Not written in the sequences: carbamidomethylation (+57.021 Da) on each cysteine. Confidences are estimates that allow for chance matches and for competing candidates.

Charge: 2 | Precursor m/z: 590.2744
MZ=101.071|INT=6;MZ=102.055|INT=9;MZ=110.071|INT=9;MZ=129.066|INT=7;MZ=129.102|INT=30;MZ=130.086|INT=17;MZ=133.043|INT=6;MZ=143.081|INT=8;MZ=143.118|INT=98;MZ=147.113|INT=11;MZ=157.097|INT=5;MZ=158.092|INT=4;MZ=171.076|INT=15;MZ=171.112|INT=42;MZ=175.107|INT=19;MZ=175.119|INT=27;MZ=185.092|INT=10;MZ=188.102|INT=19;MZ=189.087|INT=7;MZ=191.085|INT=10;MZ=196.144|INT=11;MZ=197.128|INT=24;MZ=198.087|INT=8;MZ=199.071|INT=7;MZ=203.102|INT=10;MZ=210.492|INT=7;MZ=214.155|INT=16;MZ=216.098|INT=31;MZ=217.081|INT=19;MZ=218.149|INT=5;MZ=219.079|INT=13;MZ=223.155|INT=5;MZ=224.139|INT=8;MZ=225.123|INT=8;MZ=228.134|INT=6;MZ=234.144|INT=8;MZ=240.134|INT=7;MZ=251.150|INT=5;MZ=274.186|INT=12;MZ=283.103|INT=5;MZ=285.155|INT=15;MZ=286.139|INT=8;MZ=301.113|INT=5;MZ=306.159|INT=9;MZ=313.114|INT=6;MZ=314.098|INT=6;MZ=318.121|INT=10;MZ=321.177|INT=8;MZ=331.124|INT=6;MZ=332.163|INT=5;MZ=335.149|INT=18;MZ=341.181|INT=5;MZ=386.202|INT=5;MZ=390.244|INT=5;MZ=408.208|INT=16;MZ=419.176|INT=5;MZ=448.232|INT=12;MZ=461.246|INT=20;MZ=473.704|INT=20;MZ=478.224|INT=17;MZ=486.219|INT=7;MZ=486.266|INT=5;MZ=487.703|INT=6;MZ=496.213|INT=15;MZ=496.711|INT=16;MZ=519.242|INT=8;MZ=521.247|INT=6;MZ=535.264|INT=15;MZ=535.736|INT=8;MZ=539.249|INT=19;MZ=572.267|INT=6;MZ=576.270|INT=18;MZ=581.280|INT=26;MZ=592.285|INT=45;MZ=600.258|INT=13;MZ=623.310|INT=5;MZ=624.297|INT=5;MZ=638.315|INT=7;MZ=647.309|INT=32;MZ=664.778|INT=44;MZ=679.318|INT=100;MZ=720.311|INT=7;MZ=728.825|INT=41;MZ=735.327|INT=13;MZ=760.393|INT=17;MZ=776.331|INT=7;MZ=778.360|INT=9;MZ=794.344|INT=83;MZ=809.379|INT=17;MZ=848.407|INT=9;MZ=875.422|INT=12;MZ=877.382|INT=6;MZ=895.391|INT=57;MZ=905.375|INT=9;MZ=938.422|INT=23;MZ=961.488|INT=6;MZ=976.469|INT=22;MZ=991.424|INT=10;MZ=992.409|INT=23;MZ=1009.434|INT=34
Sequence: GLNTDSGSICR (99%)
Monoisotopic mass: 1178.5350 Da; Mass error: -0.6 ppm; Cleavages seen: 9 of 10; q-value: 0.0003; Source protein: Xaa-Pro dipeptidase (LOC116293104, A0A6P8HKP6); Position in protein: 148-158; Observed mass: 1178.534 Da; Stretches of unproven order: G1-L2
Peak labels: 679.32 y_6+ | 143.12 a_2+ | 794.34 y_7+ | 895.39 y_8+ | 592.29 y_5+ | 171.11 b_2+ | 1009.43 y_9+ | 216.10 int(NT) | 175.12 y_1+ | 992.41 y_9-NH3+ | 217.08 int(TD) | 188.10 int(NT-CO) | 335.15 y_2+ | 496.71 y_9-NH3++ | 285.16 b_3+ | 535.26 y_4+ | 496.21 y_9-H2O++ | 448.23 y_3+ | 318.12 y_2-NH3+ | 991.42 y_9-H2O+ | 198.09 int(NT-H2O) | 199.07 int(TD-H2O) | 776.33 y_7-H2O+ | 189.09 int(TD-CO) | 877.38 y_8-H2O+ | 133.04 imm(C(cam)) | 313.11 int(NTD-H2O) | 331.12 int(NTD) | 228.13 int(LN) | 386.20 b_4+ | 158.09 y_1-NH3+
Looks chimeric with: TTTDLADATNR, 2+, precursor 589.79. Ions: 203.10 b_2+ | 419.18 b_4+ | 461.25 y_4+ | 576.27 y_5+ | 647.31 y_6+ | 760.39 y_7+ | 875.42 y_8+ | 976.47 y_9+

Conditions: Material from Actinia fragacea was analysed. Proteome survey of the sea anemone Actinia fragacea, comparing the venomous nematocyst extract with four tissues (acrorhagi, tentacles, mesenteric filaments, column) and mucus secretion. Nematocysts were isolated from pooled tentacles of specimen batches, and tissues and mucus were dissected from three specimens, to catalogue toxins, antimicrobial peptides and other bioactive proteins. Recorded for this sample: material: nematocysts; extract: SDT buffer protein extract, trypsin digest. Proteins were digested with trypsin. Note that the instrument was Q Exactive HF.